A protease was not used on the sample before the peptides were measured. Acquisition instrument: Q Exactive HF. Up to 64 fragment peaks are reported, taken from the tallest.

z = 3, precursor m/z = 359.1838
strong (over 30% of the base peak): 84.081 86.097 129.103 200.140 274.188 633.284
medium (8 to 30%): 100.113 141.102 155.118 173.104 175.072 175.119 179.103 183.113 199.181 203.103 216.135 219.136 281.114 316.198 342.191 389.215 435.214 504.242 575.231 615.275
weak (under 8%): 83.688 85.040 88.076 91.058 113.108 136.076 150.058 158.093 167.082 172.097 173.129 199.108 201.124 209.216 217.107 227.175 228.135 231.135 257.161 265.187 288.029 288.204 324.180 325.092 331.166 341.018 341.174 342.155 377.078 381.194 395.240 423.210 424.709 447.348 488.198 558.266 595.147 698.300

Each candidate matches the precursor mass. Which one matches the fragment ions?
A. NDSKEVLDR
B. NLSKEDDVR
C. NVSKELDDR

Candidate B. Matched b and y ion counts: 1 for A, 8 for B and 1 for C.

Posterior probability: 0.99
What each peak is: [(84.081, "immonium K-NH3"), (86.097, "immonium L/I"), (158.093, "y1-NH3"), (173.129, "int(LS-CO)"), (175.119, "y1"), (183.113, "int(LS-H2O)"), (200.140, "a2"), (201.124, "int(LS)"), (216.135, "int(SK)"), (228.135, "b2"), (257.161, "y2-NH3"), (274.188, "y2"), (381.194, "y6^2+"), (389.215, "y3"), (424.709, "y7^2+"), (488.198, "int(KEDD)"), (504.242, "y4"), (615.275, "y5-H2O"), (633.284, "y5")]